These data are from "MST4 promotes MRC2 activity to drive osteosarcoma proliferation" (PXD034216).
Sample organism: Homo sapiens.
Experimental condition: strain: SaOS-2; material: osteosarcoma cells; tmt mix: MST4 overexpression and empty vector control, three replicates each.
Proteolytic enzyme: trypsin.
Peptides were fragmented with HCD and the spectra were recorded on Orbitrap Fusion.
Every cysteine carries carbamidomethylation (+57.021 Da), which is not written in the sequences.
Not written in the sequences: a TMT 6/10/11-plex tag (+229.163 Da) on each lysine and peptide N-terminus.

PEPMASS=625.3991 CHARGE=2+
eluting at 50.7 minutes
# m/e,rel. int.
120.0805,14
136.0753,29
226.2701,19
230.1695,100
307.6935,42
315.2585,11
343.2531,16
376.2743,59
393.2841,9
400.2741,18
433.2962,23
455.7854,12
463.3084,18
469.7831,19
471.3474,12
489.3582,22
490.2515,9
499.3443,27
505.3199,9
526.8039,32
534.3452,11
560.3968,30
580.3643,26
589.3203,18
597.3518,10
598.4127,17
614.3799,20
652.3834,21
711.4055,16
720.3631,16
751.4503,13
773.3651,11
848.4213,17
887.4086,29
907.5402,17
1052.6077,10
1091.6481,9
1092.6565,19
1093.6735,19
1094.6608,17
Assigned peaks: {"y1": 376.2743, "y2": 505.3199, "y3": 652.3834, "y4": 751.4503, "y6": 907.5402, "b1": 343.2531, "b2": 400.2741, "b3": 499.3443, "b4": 598.4127, "a1": 315.2585, "a3": 471.3474, "imm. F": 120.0805, "cleaved tag": 230.1695}
Suggested sequence: LGVVFEK
Match probability: 99%
Other possibilities: none
Formula: C54[13C]8H102N10[15N]2O14 | Intensity explained: 39% | Cleavages seen: 6 of 6 | Protein: Phosphatidylinositol 3,4,5-trisphosphate 5-phosphatase 2 (INPPL1, O15357) | Protein positions: 377-383 | Protein's organism: Homo sapiens | Precursor neutral mass: 1248.784 Da